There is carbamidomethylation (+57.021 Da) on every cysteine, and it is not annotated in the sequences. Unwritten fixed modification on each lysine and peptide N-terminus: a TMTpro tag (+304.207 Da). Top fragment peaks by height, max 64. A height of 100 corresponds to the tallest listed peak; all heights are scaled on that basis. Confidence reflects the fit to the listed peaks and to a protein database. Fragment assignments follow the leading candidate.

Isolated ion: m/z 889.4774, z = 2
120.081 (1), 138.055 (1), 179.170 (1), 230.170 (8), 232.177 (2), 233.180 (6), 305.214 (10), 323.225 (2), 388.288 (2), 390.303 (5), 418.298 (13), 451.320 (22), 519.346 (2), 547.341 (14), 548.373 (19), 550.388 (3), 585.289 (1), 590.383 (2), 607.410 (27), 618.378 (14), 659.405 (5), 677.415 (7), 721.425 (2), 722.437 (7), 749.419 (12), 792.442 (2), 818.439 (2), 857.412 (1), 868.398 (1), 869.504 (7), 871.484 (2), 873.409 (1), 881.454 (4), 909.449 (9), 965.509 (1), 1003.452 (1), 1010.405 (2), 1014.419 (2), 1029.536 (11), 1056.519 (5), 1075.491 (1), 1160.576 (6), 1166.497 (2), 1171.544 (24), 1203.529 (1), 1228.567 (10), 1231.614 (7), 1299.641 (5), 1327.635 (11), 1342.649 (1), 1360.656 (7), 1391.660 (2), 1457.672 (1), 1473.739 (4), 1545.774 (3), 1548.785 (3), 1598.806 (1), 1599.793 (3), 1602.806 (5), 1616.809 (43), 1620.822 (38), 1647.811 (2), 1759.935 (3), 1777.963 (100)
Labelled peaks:
m/z 120.081: imm F
m/z 305.214: cleaved tag
m/z 390.303: a1
m/z 418.298: b1
m/z 451.320: y1
m/z 519.346: a2
m/z 547.341: b2
m/z 550.388: y2
m/z 590.383: a3
m/z 607.410: y3
m/z 618.378: b3
m/z 721.425: a4
m/z 722.437: y4
m/z 749.419: b4
m/z 869.504: y5
m/z 881.454: a5
m/z 909.449: b5
m/z 1029.536: y6
m/z 1056.519: b6
m/z 1160.576: y7
m/z 1171.544: b7
m/z 1228.567: b8
m/z 1231.614: y8
m/z 1299.641: a9
m/z 1327.635: b9
m/z 1342.649: y9-18
m/z 1360.656: y9
Putative peptide: LEAMCFDGVK, probability 99%
Monoisotopic mass: 1776.9400 Da | Share of listed intensity explained: 46% | Bond coverage: 9 of 9 | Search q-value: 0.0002 | Protein: Eukaryotic translation initiation factor 4C (Eif1ax, A0A8I6GJ49) | Species: Rattus norvegicus | Observed mass: 1776.940 Da

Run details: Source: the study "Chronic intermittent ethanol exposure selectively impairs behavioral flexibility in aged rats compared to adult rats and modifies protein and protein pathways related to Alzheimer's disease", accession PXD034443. The biological material was derived from Rattus norvegicus. Recorded for this sample: material: hippocampus; time: aged (70 weeks old at start); tmt mix: ethanol gavage and water gavage rats; fraction: 6. Protein digestion was performed with trypsin. MS used: Q Exactive HF.